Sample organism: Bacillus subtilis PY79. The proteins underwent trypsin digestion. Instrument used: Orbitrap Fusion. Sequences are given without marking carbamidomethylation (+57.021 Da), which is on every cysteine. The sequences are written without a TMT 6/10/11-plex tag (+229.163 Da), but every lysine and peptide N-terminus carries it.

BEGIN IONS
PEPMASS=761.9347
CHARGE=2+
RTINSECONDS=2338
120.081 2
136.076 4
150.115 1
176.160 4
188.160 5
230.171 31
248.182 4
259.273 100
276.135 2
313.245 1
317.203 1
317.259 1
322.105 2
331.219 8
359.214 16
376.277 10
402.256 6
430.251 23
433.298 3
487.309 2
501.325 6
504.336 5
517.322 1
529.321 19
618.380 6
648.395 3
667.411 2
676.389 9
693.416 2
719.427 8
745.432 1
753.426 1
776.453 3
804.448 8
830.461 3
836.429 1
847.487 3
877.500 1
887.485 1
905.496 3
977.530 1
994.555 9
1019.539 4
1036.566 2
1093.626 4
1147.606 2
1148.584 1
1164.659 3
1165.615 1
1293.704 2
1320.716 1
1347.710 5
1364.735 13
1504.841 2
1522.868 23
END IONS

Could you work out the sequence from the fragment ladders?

Precursor m/z = 761.9347, charge = 2+, neutral mass = 1521.855 Da.

In the y series, reading runs from the C-terminus and begins at water plus a proton (19.018):
y1 376.277: +357.259 = K(+229.16)
y2 504.336: +128.059 = Q
y3 618.380: +114.044 = N
y4 719.427: +101.047 = T
y5 847.487: +128.060 = Q
y6 994.555: +147.068 = F
y7 1093.626: +99.071 = V
y8 1164.659: +71.033 = A
Step from the final y ion to the whole peptide (MH+): 358.20 = E with the terminal +229.16

The b series is read from the N-terminus and starts from a proton (1.007):
b1 359.214: +358.207 = E with the terminal +229.16
b2 430.251: +71.037 = A
b3 529.321: +99.070 = V
b4 676.389: +147.068 = F
b5 804.448: +128.059 = Q
b6 905.496: +101.048 = T
b7 1019.539: +114.043 = N
b8 1147.606: +128.067 = Q
Whole peptide (MH+, less water) minus the last b ion: 357.25 = K(+229.16)

The sequence assigned to this spectrum is EAVFQTNQK, and its computed mass is 1521.856 Da.

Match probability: 99%
Labelled peaks:
230.171,intact tag
430.251,b2
1522.868,precursor
529.321,b3
359.214,b1
376.277,y1
676.389,b4
994.555,y6
804.448,b5
719.427,y4
331.219,a1
618.380,y3
402.256,a2
501.325,a3
504.336,y2
1019.539,b7
1093.626,y7
847.487,y5
905.496,b6
1164.659,y8
776.453,a5
648.395,a4
830.461,y5-NH3
487.309,y2-NH3
1147.606,b8
276.135,FQ internal
120.081,F immonium
753.426,precursor-NH3++
977.530,y6-NH3
877.500,a6
887.485,b6-H2O